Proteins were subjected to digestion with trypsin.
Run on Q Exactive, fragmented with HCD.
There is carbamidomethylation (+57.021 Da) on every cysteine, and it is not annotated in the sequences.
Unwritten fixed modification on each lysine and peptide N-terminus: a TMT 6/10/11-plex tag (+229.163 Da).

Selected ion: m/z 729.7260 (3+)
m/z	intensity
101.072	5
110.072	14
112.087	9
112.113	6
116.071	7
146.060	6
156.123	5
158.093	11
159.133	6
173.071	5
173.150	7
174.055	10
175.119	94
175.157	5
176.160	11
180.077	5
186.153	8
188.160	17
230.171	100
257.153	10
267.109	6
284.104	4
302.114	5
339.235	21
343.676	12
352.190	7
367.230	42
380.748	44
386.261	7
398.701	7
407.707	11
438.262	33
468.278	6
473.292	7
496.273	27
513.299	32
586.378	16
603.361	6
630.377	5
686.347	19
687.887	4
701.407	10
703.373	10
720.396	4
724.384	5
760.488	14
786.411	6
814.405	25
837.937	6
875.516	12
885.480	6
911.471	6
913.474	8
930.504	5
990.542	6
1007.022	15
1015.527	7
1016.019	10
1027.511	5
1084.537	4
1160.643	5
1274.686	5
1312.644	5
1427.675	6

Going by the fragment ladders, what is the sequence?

With a charge of 3+, the precursor at m/z 729.7260 amounts to 2186.156 Da as a neutral molecule.

The y series is read from the C-terminus and starts from water plus a proton (19.018):
y1 175.119: +156.101 = R
y ion 760.488: +585.369 = a stretch that the mass alone does not identify
y ion 875.516: +115.028 = D
y ion 990.542: +115.026 = D
y ion 1160.643: +170.101 = a gap that may be A + V, or G + L/I (this step gives no order)
y ion 1274.686: +114.043 = N
Gap between the last y ion and the whole peptide (MH+): 912.48 = a stretch that the mass alone does not identify

b ladder (N-terminus first), start = proton (1.007):
b1 367.230: +366.223 = H with the terminal +229.16
b2 496.273: +129.043 = E
b3 686.347: +190.074 = W(+3.99)
b4 814.405: +128.058 = Q
b5 913.474: +99.069 = V
b6 1027.511: +114.037 = N
b7 1084.537: +57.026 = G
b9 1312.644: +228.107 = a gap that may be D + L/I, or E + V, or M + P (this step gives no order)
b10 1427.675: +115.031 = D

Joining the ladders at b 1084.537 and y 990.542: 113.09 = L/I

Together the steps give HEW(kyn)QVNGLDD(585.369 Da)R, with each open stretch written as its mass. L stands for leucine or isoleucine, which have the same mass.

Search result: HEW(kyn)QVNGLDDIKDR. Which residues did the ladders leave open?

The gap of 585.369 is IK(tmt)D, calculated 585.369.
Its calculated mass is 2186.149 Da, and the precursor gives 2186.156.

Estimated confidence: 90%
Assignments:
175.119: y1
760.488: y4
380.748: y4++
875.516: y5
438.262: y5++
990.542: y6
1160.643: y8
1274.686: y9
367.230: b1
496.273: b2
686.347: b3
343.676: b3++
814.405: b4
407.707: b4++
913.474: b5
1027.511: b6
1084.537: b7
1312.644: b9
1427.675: b10
1007.022: b13++
158.093: y1-NH3
630.377: y3-NH3
837.937: y12-NH3++
398.701: b4-H2O++
339.235: a1
468.278: a2
786.411: a4
885.480: a5
473.292: internal-KD
586.378: internal-DIK
701.407: internal-DDIK
101.072: immonium Q
110.072: immonium H
112.087: immonium R-NH3
230.171: whole tag